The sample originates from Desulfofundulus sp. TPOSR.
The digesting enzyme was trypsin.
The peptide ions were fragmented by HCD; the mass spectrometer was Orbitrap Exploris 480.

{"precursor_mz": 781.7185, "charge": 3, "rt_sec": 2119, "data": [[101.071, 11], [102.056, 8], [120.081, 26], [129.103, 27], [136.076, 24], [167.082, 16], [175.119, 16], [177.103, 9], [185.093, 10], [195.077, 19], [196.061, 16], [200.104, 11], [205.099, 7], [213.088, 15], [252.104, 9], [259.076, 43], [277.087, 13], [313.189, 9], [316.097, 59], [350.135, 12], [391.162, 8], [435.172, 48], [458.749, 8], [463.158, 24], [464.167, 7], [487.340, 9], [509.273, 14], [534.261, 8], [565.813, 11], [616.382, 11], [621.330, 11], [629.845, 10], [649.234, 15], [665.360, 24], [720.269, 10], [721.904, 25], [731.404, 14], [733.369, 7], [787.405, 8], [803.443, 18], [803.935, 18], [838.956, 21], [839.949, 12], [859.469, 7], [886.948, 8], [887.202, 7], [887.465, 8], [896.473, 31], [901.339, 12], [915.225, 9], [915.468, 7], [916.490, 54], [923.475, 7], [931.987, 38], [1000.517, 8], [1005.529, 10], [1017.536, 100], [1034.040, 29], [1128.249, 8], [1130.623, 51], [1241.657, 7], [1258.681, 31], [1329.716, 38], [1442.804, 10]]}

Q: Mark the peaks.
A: [(175.119, "y1"), (487.340, "y4"), (616.382, "y5"), (731.404, "y6"), (859.469, "y7"), (916.490, "y8"), (458.749, "y8²⁺"), (1017.536, "y9"), (509.273, "y9²⁺"), (1130.623, "y10"), (565.813, "y10²⁺"), (1258.681, "y11"), (629.845, "y11²⁺"), (1329.716, "y12"), (665.360, "y12²⁺"), (1442.804, "y13"), (721.904, "y13²⁺"), (803.443, "y14²⁺"), (838.956, "y15²⁺"), (896.473, "y16²⁺"), (931.987, "y17²⁺"), (1005.529, "y18²⁺"), (1034.040, "y19²⁺"), (277.087, "b2"), (901.339, "b8"), (1000.517, "y9-NH3"), (1241.657, "y11-NH3"), (621.330, "y11-NH3²⁺"), (887.465, "y16-H2O²⁺"), (923.475, "y17-NH3²⁺"), (213.088, "b2-CH4SO"), (259.076, "b2-H2O"), (316.097, "b3-H2O"), (649.234, "b6-H2O"), (720.269, "b7-H2O"), (102.056, "a1"), (177.103, "internal GF-CO"), (200.104, "internal AQ"), (205.099, "internal GF"), (313.189, "internal LAQ"), (350.135, "internal DAY"), (391.162, "internal GFAD"), (101.071, "imm(Q)"), (120.081, "imm(F)"), (136.076, "imm(Y)")]

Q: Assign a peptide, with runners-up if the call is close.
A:
1) EM(+15.99)GFADAYLAQITGQDEAKIR, probability 99%

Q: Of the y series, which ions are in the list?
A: y1, y4, y5, y6, y7, y8, y9, y10, y11, y12, y13, y14, y15, y16, y17, y18 and y19.

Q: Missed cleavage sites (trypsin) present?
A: 1 found, after K19.

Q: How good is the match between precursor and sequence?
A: The expected m/z is 781.7144, making the error +5.3 ppm.

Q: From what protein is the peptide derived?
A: Carbamoyl phosphate synthase large chain (carB, A0A1M6BTE4, Desulfofundulus thermosubterraneus), residues 488 to 508.